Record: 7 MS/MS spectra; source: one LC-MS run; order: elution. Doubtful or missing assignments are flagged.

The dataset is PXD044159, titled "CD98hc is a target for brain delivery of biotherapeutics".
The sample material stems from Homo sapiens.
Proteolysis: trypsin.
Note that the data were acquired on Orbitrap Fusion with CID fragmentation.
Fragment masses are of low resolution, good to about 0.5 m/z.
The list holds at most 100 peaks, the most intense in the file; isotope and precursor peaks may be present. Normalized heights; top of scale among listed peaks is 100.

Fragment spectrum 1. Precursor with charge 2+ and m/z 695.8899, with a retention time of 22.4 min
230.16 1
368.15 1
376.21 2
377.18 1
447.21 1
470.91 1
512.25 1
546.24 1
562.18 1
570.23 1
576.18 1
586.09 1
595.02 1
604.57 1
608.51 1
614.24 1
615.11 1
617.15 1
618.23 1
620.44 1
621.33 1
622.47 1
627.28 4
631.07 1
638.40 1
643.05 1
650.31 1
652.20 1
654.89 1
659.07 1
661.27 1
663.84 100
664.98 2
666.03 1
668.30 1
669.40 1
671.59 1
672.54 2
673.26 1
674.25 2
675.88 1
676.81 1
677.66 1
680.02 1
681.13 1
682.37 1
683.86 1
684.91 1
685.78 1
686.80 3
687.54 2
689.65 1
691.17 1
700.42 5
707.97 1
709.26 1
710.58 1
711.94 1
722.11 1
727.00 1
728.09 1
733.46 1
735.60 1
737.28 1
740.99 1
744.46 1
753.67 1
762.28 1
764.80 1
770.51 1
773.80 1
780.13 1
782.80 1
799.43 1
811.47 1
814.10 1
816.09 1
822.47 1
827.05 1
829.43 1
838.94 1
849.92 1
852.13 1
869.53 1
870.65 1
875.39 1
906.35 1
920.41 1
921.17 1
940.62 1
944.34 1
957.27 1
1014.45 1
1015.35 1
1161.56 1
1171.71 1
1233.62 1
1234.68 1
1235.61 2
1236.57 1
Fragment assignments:
700.42	y5
686.80	prec-H2O^2
Top candidate: (tmt)-M(ox)GQEPGVAK(tmt)
Chance of being right: 90%
Order not shown by the fragments: M1-E4, P5-K9

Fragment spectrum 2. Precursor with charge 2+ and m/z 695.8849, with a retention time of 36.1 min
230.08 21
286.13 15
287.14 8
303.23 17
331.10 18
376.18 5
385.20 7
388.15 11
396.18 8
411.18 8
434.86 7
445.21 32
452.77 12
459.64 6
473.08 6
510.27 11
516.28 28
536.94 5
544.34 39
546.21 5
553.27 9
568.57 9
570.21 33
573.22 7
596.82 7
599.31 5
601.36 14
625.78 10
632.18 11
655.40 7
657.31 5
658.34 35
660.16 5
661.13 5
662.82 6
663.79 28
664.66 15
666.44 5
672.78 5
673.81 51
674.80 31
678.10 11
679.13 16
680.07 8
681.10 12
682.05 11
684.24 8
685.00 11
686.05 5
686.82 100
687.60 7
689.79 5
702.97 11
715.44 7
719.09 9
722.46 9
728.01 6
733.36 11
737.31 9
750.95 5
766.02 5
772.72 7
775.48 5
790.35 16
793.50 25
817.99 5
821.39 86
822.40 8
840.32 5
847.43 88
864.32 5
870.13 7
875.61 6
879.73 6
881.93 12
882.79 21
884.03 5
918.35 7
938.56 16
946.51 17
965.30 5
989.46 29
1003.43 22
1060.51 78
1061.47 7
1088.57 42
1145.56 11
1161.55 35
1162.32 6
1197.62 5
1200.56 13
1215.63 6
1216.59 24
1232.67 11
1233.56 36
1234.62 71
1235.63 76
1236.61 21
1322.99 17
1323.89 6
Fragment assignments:
570.21	y6
733.36	y7 +Y
790.35	y8 +G
396.18	y8^2
847.43	y9 +G
946.51	y10 +V
1003.43	y11 +G
1060.51	y12 +G
331.10	b1 +(tmt)-T
388.15	b2 +G
445.21	b3 +G
544.34	b4 +V
601.36	b5 +G
658.34	b6 +G
821.39	b7 +Y
918.35	b8 +P
989.46	b9 +A
1088.57	b10 +V
1145.56	b11 +G
1216.59	b12 +A
385.20	y4-NH3
553.27	y6-NH3
516.28	a4
573.22	a5
286.13	y3-NH3 or y6^2
303.23	a1 or y3
686.82	prec-H2O^2
822.40	b7 isotope
1061.47	y12 isotope
Top candidate: (tmt)-TGGVGGYPAVGAR
Chance of being right: 99%
Order not shown by the fragments: none

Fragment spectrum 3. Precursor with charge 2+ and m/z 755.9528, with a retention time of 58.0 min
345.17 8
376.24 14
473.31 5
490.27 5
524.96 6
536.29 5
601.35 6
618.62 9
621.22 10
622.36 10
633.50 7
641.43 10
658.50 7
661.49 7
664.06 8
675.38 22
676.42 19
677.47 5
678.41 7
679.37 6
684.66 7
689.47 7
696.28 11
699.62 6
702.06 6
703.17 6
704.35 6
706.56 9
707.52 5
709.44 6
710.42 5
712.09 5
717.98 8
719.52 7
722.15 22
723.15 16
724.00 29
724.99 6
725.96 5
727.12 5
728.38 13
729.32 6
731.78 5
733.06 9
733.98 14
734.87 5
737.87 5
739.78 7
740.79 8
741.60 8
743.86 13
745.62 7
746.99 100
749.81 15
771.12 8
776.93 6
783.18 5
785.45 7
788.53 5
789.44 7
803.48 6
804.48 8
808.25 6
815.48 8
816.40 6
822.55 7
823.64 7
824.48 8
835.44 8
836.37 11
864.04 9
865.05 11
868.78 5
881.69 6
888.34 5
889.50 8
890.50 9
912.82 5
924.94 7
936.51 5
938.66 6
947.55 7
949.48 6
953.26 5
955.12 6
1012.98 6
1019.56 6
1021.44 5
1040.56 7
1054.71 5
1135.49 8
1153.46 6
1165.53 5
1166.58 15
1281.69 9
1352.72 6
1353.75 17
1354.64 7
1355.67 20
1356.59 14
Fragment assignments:
376.24	y1 +K(tmt)
804.48	y5
1040.56	y7 +HV
822.55	b5
1135.49	b8 +IEA
746.99	prec-H2O^2
Top candidate: (tmt)-QIHVDIEAK(tmt)
Chance of being right: 60%

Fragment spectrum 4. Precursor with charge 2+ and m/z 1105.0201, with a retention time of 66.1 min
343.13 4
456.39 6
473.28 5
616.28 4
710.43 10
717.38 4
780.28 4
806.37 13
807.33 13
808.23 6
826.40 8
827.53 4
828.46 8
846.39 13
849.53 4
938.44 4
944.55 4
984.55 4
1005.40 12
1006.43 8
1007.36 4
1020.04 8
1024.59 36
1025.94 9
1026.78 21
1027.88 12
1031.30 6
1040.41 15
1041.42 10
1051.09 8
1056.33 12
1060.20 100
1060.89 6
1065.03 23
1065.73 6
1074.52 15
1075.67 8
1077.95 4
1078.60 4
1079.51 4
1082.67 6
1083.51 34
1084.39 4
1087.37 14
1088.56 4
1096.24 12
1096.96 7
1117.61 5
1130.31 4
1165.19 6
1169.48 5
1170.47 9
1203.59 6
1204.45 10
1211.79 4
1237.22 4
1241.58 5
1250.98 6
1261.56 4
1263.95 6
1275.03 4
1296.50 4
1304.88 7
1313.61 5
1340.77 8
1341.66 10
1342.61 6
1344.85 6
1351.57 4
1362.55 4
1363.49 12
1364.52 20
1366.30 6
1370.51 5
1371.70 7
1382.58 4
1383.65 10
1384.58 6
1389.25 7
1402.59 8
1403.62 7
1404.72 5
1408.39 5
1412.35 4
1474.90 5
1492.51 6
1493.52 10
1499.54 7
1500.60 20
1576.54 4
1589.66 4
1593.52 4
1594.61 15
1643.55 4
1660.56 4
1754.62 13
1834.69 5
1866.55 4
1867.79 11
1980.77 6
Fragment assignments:
710.43	y4
1040.41	y7 +SNE
1203.59	y8 +Y
1363.49	y9 +C(cam)
1492.51	y10 +E
1593.52	y11 +T
343.13	b1 +(tmt)-L
456.39	b2 +L
616.28	b3 +C(cam)
717.38	b4 +T
846.39	b5 +E
1169.48	b7 +C(cam)Y
1370.51	b9 +SN
1499.54	b10 +E
1576.54	y11-NH3
828.46	b5-H2O
1096.24	prec-H2O^2
1041.42	y7 isotope
Top candidate: (tmt)-LLC(cam)TEC(cam)YSNEC(cam)SSK(tmt)
Chance of being right: 90%
Order not shown by the fragments: S8-N9, C11-K14

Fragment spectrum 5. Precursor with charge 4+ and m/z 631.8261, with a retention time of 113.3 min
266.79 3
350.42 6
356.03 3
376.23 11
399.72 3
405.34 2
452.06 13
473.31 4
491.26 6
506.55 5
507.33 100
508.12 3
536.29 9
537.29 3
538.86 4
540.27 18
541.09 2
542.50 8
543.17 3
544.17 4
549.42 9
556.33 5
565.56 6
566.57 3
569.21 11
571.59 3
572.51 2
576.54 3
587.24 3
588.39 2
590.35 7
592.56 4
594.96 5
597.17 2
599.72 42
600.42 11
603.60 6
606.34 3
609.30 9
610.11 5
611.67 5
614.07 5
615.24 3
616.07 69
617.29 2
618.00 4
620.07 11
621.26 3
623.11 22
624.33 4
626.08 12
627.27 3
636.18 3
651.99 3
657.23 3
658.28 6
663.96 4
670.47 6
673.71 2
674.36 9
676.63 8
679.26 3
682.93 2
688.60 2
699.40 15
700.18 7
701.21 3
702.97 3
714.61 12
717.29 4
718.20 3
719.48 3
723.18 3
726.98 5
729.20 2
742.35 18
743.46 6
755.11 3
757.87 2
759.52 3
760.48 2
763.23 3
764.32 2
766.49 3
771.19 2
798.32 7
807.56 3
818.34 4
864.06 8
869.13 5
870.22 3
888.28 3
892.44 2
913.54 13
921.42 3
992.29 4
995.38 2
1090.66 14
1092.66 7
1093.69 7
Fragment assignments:
376.23	y1 +K(tmt)
536.29	y2 +C(cam)
699.40	y3 +Y
714.61	y10^2
556.33	b4
742.35	b6 +AD
549.42	b9^2 +PEE
913.54	b16^2
609.30	b5-H2O
540.27	b9-H2O^2
537.29	y2 isotope
610.11	b5-H2O isotope
743.46	b6 isotope
Top candidate: (tmt)-AVGVADPEESSPNMIVYC(cam)K(tmt)
Chance of being right: 90%
Order not shown by the fragments: A1-V4, A5-D6, P7-E9, S10-V16

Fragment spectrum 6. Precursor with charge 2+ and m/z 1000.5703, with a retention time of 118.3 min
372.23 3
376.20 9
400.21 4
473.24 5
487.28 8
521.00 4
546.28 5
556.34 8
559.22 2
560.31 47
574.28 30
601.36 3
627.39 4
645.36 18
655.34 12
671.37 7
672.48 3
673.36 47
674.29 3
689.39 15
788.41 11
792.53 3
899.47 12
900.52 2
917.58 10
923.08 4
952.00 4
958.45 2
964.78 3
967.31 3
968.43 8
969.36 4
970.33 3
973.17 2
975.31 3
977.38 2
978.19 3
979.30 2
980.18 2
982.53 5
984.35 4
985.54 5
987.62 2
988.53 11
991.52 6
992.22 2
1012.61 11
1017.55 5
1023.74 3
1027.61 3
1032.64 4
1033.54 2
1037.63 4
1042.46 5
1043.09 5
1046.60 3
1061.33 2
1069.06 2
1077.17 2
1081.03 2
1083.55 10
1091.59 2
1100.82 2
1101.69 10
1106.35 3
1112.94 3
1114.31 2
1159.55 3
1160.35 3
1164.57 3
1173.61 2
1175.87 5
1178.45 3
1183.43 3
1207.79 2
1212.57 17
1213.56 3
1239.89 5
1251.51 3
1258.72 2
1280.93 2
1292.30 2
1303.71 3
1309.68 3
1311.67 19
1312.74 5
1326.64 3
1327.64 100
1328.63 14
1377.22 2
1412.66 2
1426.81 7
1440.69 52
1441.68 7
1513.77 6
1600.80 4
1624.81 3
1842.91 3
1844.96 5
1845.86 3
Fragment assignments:
376.20	y1 +K(tmt)
560.31	y3 +PS
689.39	y4 +E
788.41	y5 +V
917.58	y6 +E
988.53	y7 +A
1101.69	y8 +I
1327.64	y10 +PE
1426.81	y11 +V
1513.77	y12 +S
1600.80	y13 +S
400.21	b2 +(tmt)-GL
487.28	b3 +S
574.28	b4 +S
673.36	b5 +V
899.47	b7 +PE
1012.61	b8 +I
1083.55	b9 +A
1212.57	b10 +E
1311.67	b11 +V
1440.69	b12 +E
1624.81	b14 +PS
671.37	y4-H2O
1309.68	y10-H2O
556.34	b4-H2O
655.34	b5-H2O
372.23	a2
546.28	a4
645.36	a5
991.52	prec-H2O^2
672.48	y4-H2O isotope
674.29	b5 isotope
1312.74	b11 isotope
1328.63	y10 isotope
1441.68	b12 isotope
Top candidate: (tmt)-GLSSVPEIAEVEPSK(tmt)
Chance of being right: 99%
Order not shown by the fragments: G1-L2, P6-E7, P13-S14

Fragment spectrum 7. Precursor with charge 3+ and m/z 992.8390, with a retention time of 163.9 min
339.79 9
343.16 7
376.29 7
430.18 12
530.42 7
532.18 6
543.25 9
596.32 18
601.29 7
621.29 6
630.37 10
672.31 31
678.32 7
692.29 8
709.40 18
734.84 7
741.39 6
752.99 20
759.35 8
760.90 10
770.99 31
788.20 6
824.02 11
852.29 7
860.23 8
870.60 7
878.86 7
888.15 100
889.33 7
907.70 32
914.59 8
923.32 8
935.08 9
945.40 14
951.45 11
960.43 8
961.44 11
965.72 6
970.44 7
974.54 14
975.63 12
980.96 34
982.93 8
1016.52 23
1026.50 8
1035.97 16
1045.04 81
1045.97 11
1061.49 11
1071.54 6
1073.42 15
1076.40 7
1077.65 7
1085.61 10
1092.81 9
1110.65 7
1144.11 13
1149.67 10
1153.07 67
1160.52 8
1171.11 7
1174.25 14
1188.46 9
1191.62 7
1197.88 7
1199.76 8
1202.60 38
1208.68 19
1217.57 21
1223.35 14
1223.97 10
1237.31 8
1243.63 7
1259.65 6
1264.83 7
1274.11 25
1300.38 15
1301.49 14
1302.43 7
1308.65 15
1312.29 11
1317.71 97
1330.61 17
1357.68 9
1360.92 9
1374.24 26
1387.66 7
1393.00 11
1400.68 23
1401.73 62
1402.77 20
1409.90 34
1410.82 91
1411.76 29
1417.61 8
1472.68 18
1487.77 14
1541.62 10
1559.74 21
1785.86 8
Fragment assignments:
678.32	y5
339.79	y5^2
1191.62	y10
596.32	y10^2
1417.61	y12 +PE
709.40	y12^2
752.99	y13^2 +S
824.02	y15^2 +AA
888.15	y17^2 +GA
980.96	y19^2 +GE
1045.04	y21^2 +GA
1153.07	y23^2 +SE
1217.57	y24^2 +E
1274.11	y25^2 +L
1317.71	y26^2 +S
343.16	b1 +(tmt)-L
430.18	b2 +S
543.25	b3 +L
672.31	b4 +E
759.35	b5 +S
945.40	b7 +EG
1073.42	b9 +AG
1202.60	b10 +E
1259.65	b11 +G
1330.61	b12 +A
1472.68	b14 +AA
1559.74	b15 +S
1785.86	b17 +PE
1085.61	b21^2
532.18	y4-NH3
974.54	y8-NH3
1061.49	y9-NH3
1400.68	y12-NH3
1035.97	y21-H2O^2
1144.11	y23-H2O^2
1208.68	y24-H2O^2
1308.65	y26-H2O^2
741.39	b5-H2O
692.29	b13-H2O^2
1016.52	b8 or y20^2
1401.73	b26^2 or b13
Top candidate: (tmt)-LSLESEGAGEGAAASPELSALEEAFRR
Chance of being right: 99%
Order not shown by the fragments: P16-E17, L18-L21, E23-R27